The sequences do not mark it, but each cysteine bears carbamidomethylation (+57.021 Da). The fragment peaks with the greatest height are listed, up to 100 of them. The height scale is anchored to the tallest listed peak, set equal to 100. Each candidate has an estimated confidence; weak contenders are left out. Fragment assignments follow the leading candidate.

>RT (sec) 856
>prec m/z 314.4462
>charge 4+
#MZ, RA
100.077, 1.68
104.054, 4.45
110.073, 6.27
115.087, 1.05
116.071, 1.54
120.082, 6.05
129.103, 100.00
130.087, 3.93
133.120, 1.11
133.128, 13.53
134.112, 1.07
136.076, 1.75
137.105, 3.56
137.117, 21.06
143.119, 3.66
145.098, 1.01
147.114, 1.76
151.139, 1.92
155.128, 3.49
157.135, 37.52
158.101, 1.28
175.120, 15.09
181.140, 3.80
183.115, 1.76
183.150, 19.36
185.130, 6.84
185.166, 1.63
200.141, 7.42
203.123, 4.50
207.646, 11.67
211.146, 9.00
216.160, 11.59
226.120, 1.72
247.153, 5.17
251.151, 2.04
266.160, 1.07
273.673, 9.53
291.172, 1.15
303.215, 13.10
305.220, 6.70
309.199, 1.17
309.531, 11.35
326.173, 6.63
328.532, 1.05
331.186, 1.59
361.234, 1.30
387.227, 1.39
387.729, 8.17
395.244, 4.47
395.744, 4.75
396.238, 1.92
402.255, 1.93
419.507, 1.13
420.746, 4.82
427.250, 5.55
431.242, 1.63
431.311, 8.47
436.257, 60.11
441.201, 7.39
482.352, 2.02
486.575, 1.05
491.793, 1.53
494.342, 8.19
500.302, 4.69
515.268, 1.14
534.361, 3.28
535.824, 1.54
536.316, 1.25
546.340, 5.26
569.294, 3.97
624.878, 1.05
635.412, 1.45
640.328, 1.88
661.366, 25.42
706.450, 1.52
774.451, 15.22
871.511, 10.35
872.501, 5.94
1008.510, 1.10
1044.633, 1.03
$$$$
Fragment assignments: 175.120 = y1 +R, 303.215 = y2 +K, 431.311 = y3 +K, 216.160 = y3++, 546.340 = y4 +D, 273.673 = y4++, 661.366 = y5 +D, 331.186 = y5++, 774.451 = y6 +L, 387.729 = y6++, 871.511 = y7 +P, 436.257 = y7++, 291.172 = y7+++, 500.302 = y8++ +K, 535.824 = y9++ +A, 395.244 = y10+++ +L, 185.130 = b2 +AL, 207.646 = y3-NH3++, 427.250 = y7-H2O++, 491.793 = y8-NH3++, 157.135 = a2, 183.150 = int. PL-CO, 200.141 = int. AK, 211.146 = int. PL, 326.173 = int. PLD, 441.201 = int. PLDD, 569.294 = int. PLDDK
Sequence: ALAKPLDDKKR - very strong
Modified residues: none
Chemical formula: C55H99N17O16
Mass error: +8.0 ppm
Cleavages seen: 10 of 10
From protein: MMS19 nucleotide excision repair protein homolog (MMS19, Q96T76)
Protein positions: 999-1009
Taxon: Homo sapiens

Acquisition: Sample: Homo sapiens. Recorded for this sample: extract: whole proteome; method: triplex SILAC (light/medium/heavy), basic reversed-phase fractionation, Q Exactive; silac mix: light DMSO, medium lenalidomide 1 uM, heavy lenalidomide 10 uM; fraction: 17. Enzyme used for proteolysis: trypsin. Fragmentation technique: HCD.